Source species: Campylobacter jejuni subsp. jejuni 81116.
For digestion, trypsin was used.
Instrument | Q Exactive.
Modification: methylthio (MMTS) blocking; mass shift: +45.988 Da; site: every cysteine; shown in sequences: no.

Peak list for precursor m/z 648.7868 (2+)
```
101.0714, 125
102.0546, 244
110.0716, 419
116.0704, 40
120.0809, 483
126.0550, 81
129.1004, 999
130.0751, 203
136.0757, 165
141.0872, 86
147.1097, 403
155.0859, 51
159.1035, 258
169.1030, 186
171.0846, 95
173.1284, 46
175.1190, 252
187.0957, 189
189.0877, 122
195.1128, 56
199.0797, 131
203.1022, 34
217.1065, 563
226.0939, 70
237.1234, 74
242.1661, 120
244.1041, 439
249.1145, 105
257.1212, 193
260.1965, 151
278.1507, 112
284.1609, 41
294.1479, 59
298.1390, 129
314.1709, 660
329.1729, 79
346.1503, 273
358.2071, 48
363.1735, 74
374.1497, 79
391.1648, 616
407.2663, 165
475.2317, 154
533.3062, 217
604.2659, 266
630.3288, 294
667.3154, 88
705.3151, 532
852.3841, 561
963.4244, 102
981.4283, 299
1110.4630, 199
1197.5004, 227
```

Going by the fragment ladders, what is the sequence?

For precursor m/z 648.7868 and charge 2+: neutral mass 1295.559 Da.

Reading the y ions from the C-terminus, with water plus a proton (19.018) as the start:
y1 175.1190: +156.1012 = R
y? 604.2659: +429.1469 = an unassigned stretch
y? 705.3151: +101.0492 = T
y? 852.3841: +147.0690 = F
y? 981.4283: +129.0442 = E
y? 1110.4630: +129.0347 = E
y? 1197.5004: +87.0374 = S
Last y -> MH+ (whole peptide): 99.07 = V

Result: VSEEFT[429.1469 Da]R, incomplete where a mass is shown.

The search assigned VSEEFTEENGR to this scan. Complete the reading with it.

429.1469 = EENG (calculated 429.150)
Total: 1295.563 Da calculated, 1295.559 Da from the precursor.

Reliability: 99%
Annotated peaks: 852.3841 [y7] | 705.3151 [y6] | 120.0809 [imm F] | 981.4283 [y8] | 604.2659 [y5] | 175.1190 [y1] | 102.0546 [imm E] | 1197.5004 [y10] | 1110.4630 [y9] | 298.1390 [b3-H2O] | 963.4244 [y8-H2O]